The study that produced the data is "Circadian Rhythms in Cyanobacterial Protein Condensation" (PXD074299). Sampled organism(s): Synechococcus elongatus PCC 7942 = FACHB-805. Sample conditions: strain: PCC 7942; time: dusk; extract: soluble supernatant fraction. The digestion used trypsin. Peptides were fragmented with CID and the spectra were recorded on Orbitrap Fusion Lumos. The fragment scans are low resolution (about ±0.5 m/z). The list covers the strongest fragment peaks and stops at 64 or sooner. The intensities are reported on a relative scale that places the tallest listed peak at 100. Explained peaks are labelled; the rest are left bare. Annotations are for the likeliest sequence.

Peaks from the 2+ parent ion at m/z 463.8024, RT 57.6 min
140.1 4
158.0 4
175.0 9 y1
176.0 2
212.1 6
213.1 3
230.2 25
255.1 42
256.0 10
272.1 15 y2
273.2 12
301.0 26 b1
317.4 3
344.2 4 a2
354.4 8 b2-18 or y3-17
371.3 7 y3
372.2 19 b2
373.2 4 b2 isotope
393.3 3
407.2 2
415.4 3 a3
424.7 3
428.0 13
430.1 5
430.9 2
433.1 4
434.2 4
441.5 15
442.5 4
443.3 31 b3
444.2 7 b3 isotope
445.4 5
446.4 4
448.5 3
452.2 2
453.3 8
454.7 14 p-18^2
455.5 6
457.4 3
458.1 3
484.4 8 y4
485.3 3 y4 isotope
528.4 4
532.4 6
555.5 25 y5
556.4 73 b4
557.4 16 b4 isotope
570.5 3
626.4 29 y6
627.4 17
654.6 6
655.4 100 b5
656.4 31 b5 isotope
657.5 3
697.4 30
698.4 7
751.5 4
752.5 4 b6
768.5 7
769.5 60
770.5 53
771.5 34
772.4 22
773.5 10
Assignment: (+229.16)-AAAIVPR 99%
Elemental formula: C39[13C]4H76N11[15N]O10
Theoretical neutral mass: 925.5912 Da
Error: -1.0 ppm
Backbone bonds with an ion: 6 of 6
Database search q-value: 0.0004
Protein's organism: Synechococcus elongatus
Neutral mass: 925.590 Da
Order not shown by the fragments: none